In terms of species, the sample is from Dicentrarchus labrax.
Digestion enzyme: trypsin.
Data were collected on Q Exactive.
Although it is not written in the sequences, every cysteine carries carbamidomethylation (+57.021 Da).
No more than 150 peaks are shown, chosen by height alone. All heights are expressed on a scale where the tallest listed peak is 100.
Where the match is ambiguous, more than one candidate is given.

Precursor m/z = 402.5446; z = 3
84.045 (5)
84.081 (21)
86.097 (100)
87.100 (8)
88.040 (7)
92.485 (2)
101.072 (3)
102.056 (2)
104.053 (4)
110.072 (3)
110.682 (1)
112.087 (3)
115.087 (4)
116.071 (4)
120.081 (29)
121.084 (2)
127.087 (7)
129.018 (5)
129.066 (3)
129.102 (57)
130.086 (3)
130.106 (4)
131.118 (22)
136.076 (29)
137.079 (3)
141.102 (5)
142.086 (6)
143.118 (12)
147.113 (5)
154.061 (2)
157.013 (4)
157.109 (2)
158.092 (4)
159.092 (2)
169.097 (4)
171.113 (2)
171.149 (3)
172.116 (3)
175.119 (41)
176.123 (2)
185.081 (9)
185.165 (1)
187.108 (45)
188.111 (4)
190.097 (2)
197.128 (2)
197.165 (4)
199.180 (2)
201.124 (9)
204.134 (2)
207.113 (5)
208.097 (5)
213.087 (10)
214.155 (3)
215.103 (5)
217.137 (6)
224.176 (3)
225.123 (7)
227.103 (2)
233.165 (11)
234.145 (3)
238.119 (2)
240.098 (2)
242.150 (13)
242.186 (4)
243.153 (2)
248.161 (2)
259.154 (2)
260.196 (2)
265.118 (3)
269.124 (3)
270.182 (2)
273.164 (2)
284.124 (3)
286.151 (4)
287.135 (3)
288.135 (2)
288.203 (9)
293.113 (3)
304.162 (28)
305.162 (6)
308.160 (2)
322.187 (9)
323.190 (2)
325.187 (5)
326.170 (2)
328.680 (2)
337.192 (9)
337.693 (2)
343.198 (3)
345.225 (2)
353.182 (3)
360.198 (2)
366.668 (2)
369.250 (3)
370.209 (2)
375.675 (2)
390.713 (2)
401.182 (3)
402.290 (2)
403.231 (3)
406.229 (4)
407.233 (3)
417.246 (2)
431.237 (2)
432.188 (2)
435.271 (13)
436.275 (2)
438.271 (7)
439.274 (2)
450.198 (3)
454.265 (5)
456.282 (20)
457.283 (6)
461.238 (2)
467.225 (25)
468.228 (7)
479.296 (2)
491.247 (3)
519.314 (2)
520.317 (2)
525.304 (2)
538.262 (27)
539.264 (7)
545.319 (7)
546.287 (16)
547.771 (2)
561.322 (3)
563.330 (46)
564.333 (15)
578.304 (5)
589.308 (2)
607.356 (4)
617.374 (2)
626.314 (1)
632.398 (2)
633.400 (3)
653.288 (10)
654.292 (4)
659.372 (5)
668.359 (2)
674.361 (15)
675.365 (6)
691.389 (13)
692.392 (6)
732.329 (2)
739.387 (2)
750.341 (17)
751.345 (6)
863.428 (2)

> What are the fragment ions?
- 84.045: E-H2O immonium
- 84.081: K-NH3 immonium
- 86.097: L/I immonium
- 87.100: L/I immonium isotope
- 88.040: a1+
- 102.056: E immonium
- 112.087: R-NH3 immonium
- 136.076: Y immonium
- 137.079: Y immonium isotope
- 157.109: y1-H2O+
- 158.092: y1-NH3+
- 175.119: y1+
- 176.123: y1+ isotope
- 187.108: a2+
- 188.111: a2+ isotope
- 213.087: internal-PD
- 215.103: b2+
- 242.186: internal-KL
- 265.118: internal-YE-CO
- 284.124: internal-PDA
- 286.151: y2-H2O+
- 287.135: y2-NH3+
- 293.113: internal-YE
- 304.162: y2+
- 305.162: y2+ isotope
- 325.187: b3-H2O+
- 326.170: b3-NH3+
- 343.198: b3+
- 366.668: y6-H2O++
- 375.675: y6++
- 438.271: b4-H2O+
- 439.274: b4-H2O+ isotope
- 450.198: y3-NH3+
- 454.265: internal-KLPD
- 456.282: b4+
- 457.283: b4+ isotope
- 467.225: y3+
- 468.228: y3+ isotope
- 538.262: y4+
- 539.264: y4+ isotope
- 653.288: y5+
- 654.292: y5+ isotope
- 668.359: b6+
- 732.329: y6-H2O+
- 750.341: y6+
- 751.345: y6+ isotope
- 863.428: y7+

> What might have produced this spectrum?
- DVKLPDAYER | firm, 99%

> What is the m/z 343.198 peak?
Peak m/z 343.198 -> b3+: the first 3 residues (DVK), charge 1+.

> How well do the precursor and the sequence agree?
Theoretical m/z 402.5435; mass error +2.6 ppm.

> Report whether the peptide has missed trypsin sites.
Yes, 1; the enzyme did not cut after K3.

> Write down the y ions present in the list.
y1, y2, y3, y4, y5, y6 and y7.